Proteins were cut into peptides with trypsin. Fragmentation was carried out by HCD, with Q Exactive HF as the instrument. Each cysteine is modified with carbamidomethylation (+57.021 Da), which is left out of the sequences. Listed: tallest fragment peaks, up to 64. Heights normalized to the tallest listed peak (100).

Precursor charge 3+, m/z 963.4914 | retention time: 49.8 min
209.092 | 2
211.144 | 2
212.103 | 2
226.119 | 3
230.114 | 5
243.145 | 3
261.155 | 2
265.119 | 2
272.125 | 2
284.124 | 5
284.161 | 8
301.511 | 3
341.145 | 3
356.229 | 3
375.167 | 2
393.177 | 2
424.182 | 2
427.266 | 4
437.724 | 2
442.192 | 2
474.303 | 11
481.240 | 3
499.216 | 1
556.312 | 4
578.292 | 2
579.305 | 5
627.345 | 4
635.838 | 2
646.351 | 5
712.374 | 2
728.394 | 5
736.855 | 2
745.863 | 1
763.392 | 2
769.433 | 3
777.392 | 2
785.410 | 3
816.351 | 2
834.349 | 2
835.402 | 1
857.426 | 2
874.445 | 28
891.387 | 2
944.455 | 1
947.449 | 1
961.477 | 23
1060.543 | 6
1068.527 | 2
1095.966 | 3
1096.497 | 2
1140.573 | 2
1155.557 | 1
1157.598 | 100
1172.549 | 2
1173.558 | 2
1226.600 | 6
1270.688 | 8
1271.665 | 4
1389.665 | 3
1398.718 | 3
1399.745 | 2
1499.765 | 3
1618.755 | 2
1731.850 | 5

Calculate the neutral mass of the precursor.
Taking the proton mass 1.00728 off the m/z and then multiplying by 3 gives 2887.452 Da.

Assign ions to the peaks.
211.144 = internal LP | 212.103 = internal GPG | 226.119 = b(2)-NH3 | 230.114 = internal TQ | 243.145 = b(2) | 265.119 = internal YT | 272.125 = internal AEA | 284.124 = internal PGE | 284.161 = internal PVS | 341.145 = internal GPGE | 356.229 = b(3) | 375.167 = internal YTQ-H2O | 393.177 = internal YTQ | 427.266 = b(4) | 437.724 = y(8)^2+ | 442.192 = internal PGESA | 474.303 = y(4) | 481.240 = y(9)^2+ | 556.312 = b(5) | 578.292 = b(12)^2+ | 579.305 = y(11)^2+ | 627.345 = b(6) | 635.838 = y(12)^2+ | 646.351 = y(6) | 728.394 = b(7) | 736.855 = b(15)-H2O^2+ | 745.863 = b(15)^2+ | 777.392 = y(7) | 785.410 = b(8) | 857.426 = y(8)-NH3 | 874.445 = y(8) | 944.455 = y(9)-NH3 | 961.477 = y(9) | 1060.543 = y(10) | 1068.527 = b(11) | 1140.573 = y(11)-NH3 | 1155.557 = b(12) | 1157.598 = y(11) | 1226.600 = b(13) | 1270.688 = y(12) | 1389.665 = b(14) | 1618.755 = b(16) | 1731.850 = b(17)

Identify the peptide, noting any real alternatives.
NKLAEATGPGESAYTQLPVSPMGDVVTR
Conf.: high, 99%

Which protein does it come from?
Homoserine dehydrogenase (OGH68_24980, A0ABY6IKF8), residues 323 to 350.